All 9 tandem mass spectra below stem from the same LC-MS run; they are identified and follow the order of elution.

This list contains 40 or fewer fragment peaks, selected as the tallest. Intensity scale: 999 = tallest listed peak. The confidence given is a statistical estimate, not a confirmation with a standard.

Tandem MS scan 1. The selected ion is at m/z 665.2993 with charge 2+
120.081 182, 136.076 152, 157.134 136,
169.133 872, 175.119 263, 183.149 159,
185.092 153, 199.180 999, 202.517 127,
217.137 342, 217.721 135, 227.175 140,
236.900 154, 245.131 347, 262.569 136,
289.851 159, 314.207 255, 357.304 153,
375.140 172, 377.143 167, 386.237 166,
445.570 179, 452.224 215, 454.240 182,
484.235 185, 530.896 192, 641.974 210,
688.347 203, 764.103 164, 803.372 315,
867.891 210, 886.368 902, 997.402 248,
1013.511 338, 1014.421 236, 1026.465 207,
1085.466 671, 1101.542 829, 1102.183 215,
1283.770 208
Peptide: LMAQGFDDNYR
P(correct): 99%
Close rivals: none in contention
Modifications: none
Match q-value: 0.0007
Precursor neutral mass: 1328.584 Da
Peak assignments: 886.368 [y7], 1085.466 [y9], 245.131 [b2], 217.137 [a2], 175.119 [y1], 997.402 [y8-NH3], 1014.421 [y8], 452.224 [y3], 120.081 [imm(F)], 136.076 [imm(Y)]

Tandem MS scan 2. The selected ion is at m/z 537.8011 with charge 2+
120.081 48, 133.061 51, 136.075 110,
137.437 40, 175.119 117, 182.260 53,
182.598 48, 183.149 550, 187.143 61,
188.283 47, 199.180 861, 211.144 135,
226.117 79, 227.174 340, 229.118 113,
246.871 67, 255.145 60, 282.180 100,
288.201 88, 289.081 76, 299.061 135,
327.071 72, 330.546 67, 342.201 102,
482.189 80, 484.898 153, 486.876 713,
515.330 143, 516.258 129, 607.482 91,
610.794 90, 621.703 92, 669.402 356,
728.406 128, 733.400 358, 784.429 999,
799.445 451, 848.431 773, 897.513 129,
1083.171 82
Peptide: LLDAM[+15.9949]QVLR
P(correct): 98%
Close rivals: none in contention
Modifications: oxidation on M5
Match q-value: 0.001
Precursor neutral mass: 1073.588 Da
Peak assignments: 784.429 [y7-CH4SO], 199.180 [a2], 848.431 [y7], 733.400 [y6], 669.402 [y6-CH4SO], 227.174 [b2], 515.330 [y4], 897.513 [y8-CH4SO], 175.119 [y1], 342.201 [b3], 288.201 [y2]

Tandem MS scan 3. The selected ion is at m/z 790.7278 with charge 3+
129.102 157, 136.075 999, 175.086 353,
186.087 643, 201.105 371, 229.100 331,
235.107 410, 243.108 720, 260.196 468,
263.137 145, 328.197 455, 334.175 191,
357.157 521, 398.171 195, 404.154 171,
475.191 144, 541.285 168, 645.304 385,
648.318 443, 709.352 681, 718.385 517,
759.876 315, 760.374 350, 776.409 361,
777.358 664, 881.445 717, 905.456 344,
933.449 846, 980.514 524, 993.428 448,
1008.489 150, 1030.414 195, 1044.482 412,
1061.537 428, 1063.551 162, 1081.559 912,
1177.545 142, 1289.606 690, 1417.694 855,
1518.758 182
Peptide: GQGIYAYVTPMQGVEGTDDLKK
P(correct): 90%
Close rivals: none in contention
Modifications: none
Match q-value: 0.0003
Precursor neutral mass: 2369.162 Da
Peak assignments: 136.075 [imm(Y)], 1417.694 [y13], 243.108 [b3], 709.352 [y13++], 186.087 [b2], 357.157 [int PMQ], 1061.537 [y10], 776.409 [y7], 760.374 [y14++ isotope], 905.456 [y8], 759.876 [y14++], 398.171 [int YAY], 334.175 [int GIY], 1518.758 [y14], 129.102 [y1-H2O]

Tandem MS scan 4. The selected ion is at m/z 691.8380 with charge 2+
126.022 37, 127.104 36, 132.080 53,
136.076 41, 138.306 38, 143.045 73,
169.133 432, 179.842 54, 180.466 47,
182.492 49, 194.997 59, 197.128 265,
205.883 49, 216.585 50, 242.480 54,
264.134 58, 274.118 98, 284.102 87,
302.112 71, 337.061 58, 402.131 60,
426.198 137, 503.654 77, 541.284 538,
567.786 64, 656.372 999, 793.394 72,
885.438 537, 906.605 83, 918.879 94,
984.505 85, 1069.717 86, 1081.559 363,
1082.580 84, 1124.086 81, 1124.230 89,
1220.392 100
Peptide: DWPVNDPAELAR
P(correct): 90%
Close rivals: none in contention
Modifications: none
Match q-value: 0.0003
Precursor neutral mass: 1381.661 Da
Peak assignments: 656.372 [y6], 541.284 [y10++], 885.438 [y8], 169.133 [int PV-CO], 1081.559 [y10], 197.128 [int PV], 426.198 [int PVND], 274.118 [a2], 284.102 [b2-H2O], 984.505 [y9], 302.112 [b2]

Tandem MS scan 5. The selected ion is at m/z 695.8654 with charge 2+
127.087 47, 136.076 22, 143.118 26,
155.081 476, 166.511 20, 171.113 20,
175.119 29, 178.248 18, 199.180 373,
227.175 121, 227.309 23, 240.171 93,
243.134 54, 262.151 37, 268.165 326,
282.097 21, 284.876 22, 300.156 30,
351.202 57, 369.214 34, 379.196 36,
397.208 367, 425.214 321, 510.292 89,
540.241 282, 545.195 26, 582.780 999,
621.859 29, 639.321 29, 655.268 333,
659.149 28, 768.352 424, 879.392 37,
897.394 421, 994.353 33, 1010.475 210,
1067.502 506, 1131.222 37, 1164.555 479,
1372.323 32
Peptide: IIPGLEIDDYSR
P(correct): 99%
Close rivals: none in contention
Modifications: none
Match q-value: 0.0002
Precursor neutral mass: 1389.716 Da
Peak assignments: 582.780 [y10++], 1067.502 [y9], 1164.555 [y10], 155.081 [int PG], 768.352 [y6], 897.394 [y7], 199.180 [a2], 397.208 [int PGLE], 655.268 [y5], 268.165 [int IPG], 425.214 [y3], 540.241 [y4], 1010.475 [y8], 227.175 [b2], 510.292 [int PGLEI], 243.134 [int LE], 127.087 [int PG-CO], 262.151 [y2], 879.392 [y7-H2O], 300.156 [int GLE], 175.119 [y1], 639.321 [y11++], 143.118 [int GL-CO], 136.076 [imm(Y)], 171.113 [int GL]

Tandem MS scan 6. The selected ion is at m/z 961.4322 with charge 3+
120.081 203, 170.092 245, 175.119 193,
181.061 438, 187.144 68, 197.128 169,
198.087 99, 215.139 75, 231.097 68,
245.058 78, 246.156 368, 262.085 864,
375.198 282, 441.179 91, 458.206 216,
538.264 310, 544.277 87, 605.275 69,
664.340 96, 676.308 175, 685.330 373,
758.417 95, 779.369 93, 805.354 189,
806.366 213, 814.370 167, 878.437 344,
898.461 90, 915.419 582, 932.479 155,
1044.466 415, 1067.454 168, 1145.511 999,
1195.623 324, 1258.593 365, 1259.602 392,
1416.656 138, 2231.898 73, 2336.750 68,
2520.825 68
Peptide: NM[+15.9949]PVFAEFDLNGDGTLTETEFYEAR
P(correct): 99%
Close rivals: none in contention
Modifications: oxidation on M2
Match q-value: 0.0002
Precursor neutral mass: 2881.275 Da
Peak assignments: 1145.511 [y9], 262.085 [b2], 915.419 [y7], 1044.466 [y8], 1259.602 [y10 isotope], 685.330 [y5], 246.156 [y2], 1258.593 [y10], 538.264 [y4], 375.198 [y3], 458.206 [b4], 120.081 [imm(F)], 175.119 [y1], 805.354 [b7], 676.308 [b6], 197.128 [int PV], 1067.454 [b9], 814.370 [y6], 1416.656 [y12], 198.087 [b2-CH4SO], 441.179 [b4-NH3], 544.277 [int PVFAE], 245.058 [b2-NH3], 215.139 [int TL], 605.275 [b5], 231.097 [int TE], 187.144 [int TL-CO]

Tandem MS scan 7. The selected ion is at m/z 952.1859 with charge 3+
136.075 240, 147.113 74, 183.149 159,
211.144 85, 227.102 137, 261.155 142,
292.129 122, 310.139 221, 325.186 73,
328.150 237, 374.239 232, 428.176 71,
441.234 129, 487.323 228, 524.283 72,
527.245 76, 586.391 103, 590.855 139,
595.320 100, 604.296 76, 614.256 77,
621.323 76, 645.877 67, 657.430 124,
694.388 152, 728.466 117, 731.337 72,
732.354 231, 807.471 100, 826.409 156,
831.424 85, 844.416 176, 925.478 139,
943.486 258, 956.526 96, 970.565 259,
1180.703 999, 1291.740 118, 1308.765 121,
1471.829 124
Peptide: VTEGSAWIVPETLYQPINQAAVILNK
P(correct): 99%
Close rivals: none in contention
Modifications: none
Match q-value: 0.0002
Precursor neutral mass: 2853.536 Da
Peak assignments: 1180.703 [y11], 970.565 [y9], 943.486 [b9], 136.075 [imm(Y)], 328.150 [int PET], 374.239 [y3], 732.354 [int PETLYQ], 487.323 [y4], 310.139 [int PET-H2O], 844.416 [b8], 183.149 [int PI-CO], 826.409 [b8-H2O], 261.155 [y2], 925.478 [b9-H2O], 590.855 [y11++], 227.102 [int PE], 441.234 [int PETL], 657.430 [y6], 1471.829 [y13], 292.129 [int YQ], 1308.765 [y12], 1291.740 [y12-NH3], 728.466 [y7], 586.391 [y5], 595.320 [int PINQAA], 956.526 [y17++], 211.144 [int PI], 604.296 [int PETLY], 527.245 [b6-H2O], 147.113 [y1], 325.186 [int PIN], 731.337 [b7], 524.283 [int PINQA]

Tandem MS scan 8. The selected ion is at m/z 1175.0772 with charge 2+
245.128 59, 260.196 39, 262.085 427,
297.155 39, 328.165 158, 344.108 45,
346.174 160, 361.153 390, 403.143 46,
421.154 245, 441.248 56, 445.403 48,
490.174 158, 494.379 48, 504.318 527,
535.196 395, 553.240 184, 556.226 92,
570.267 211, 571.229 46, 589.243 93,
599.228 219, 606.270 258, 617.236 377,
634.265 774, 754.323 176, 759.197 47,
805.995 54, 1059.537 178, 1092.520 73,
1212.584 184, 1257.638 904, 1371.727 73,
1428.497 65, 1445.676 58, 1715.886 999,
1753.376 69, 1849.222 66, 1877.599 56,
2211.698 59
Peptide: SWM[+15.9949]NVPFTLPTPDLDDPFLK
P(correct): 90%
Close rivals: none in contention
Modifications: oxidation on M3
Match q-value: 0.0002
Precursor neutral mass: 2348.140 Da
Peak assignments: 1715.886 [y15], 1257.638 [y11], 634.265 [b5], 504.318 [y4], 262.085 [int M[+15.9949]N], 535.196 [b4], 361.153 [int M[+15.9949]NV], 617.236 [b5-NH3], 606.270 [a5], 421.154 [b3], 570.267 [b5-CH4SO], 1059.537 [y9], 346.174 [int PFT], 328.165 [int PFT-H2O], 556.226 [int PDLDD], 1092.520 [b9], 245.128 [int PF], 403.143 [b3-H2O], 260.196 [y2]

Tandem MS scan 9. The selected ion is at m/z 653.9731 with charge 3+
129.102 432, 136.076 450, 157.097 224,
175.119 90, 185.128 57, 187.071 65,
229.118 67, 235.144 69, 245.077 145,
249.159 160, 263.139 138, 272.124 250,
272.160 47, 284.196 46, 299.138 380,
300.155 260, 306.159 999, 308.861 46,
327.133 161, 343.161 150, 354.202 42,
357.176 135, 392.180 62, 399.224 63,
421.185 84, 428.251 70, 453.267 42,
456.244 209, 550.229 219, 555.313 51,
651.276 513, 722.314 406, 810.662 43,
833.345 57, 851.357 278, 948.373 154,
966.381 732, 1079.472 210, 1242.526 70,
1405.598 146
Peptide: GVDALVYYIDEATEDMR
P(correct): 99%
Close rivals: none in contention
Modifications: none
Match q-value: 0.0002
Precursor neutral mass: 1958.897 Da
Peak assignments: 306.159 [y2], 966.381 [y8], 651.276 [y5], 136.076 [imm(Y)], 129.102 [a2], 722.314 [y6], 299.138 [int YY-CO], 851.357 [y7], 300.155 [int DAL], 272.124 [b3], 157.097 [b2], 550.229 [y4], 1079.472 [y9], 456.244 [b5], 327.133 [int YY], 948.373 [y8-H2O], 343.161 [b4], 1405.598 [y11], 245.077 [int DE], 263.139 [int VY], 175.119 [y1], 421.185 [y3], 1242.526 [y10], 428.251 [a5], 235.144 [int VY-CO], 229.118 [int ID], 187.071 [int DA], 399.224 [int VDAL], 392.180 [int YID], 833.345 [y7-H2O], 185.128 [int AL], 555.313 [b6], 284.196 [int ALV]

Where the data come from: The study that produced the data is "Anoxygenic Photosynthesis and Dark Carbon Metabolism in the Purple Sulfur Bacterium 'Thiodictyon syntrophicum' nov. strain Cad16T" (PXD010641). The sample under study is from Candidatus Thiodictyon syntrophicum str. Cad16. Purple sulfur bacterium str. Cad16T cultures were incubated in dialysis bags in the Lake Cadagno chemocline for three months. Samples were taken during day (light) and night (dark) to compare the proteome by label-free quantitative proteomics. The sample: strain: Cad16T; genome: GCA_002813775.1; material: cells from in situ dialysis bag culture; medium: autotrophic Pfennig's medium II; setting: Lake Cadagno chemocline, in situ. The peptides come from proteins digested with trypsin. Instrument used: Q Exactive. Fragmentation used: HCD.